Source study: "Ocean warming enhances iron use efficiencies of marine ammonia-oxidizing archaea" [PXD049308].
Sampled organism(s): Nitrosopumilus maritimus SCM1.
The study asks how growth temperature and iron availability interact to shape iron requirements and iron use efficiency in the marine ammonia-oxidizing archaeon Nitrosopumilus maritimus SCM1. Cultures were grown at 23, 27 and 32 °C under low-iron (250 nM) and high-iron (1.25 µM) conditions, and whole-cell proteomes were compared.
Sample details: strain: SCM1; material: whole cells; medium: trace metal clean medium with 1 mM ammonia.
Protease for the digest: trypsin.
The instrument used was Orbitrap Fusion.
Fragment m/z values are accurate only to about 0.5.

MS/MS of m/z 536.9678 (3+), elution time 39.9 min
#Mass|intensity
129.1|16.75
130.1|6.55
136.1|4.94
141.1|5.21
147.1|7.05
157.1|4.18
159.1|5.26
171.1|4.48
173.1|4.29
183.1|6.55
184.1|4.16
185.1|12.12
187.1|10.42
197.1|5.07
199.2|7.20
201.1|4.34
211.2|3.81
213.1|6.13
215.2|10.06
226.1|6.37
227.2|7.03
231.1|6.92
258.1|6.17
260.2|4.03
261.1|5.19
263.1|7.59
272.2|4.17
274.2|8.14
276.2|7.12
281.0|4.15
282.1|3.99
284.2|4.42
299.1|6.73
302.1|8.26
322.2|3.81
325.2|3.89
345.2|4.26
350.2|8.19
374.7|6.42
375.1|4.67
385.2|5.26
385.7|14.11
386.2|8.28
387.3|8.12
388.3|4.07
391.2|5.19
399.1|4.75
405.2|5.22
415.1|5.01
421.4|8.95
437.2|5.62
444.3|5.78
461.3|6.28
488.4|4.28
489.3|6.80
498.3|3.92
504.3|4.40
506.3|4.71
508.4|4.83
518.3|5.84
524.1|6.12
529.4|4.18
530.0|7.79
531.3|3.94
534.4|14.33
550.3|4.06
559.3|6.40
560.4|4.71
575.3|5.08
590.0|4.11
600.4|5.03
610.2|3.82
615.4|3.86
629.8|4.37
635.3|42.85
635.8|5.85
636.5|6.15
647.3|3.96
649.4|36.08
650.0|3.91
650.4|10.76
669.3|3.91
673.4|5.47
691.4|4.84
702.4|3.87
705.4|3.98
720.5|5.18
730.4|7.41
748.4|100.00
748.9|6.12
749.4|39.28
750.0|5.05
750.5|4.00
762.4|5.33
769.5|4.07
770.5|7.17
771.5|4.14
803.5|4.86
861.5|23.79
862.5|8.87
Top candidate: VLHALDVILTEEEK
Certainty: firm, 99%
Modifications: none; Molecular formula: C72H121N17O24; Monoisotopic mass: 1607.8770 Da; Precursor error: +2.8 ppm; Explained intensity: 34%; Bonds covered: 10 of 13; Protein: Putative [LysW]-aminoadipate semialdehyde/glutamate semialdehyde transaminase (lysJ, A9A1K8); Residues: 374-387; Precursor neutral mass: 1607.882 Da; Stretches of unproven order: V1-L2, V7-I8, T10-E11
Peak annotations:
y1-H2O: 129.1
y1: 147.1
b2: 213.1
y2: 276.2
b3: 350.2
y3: 405.2
b4: 421.4
b5: 534.4
y5: 635.3
b6: 649.4
y6: 748.4
b8 or y7: 861.5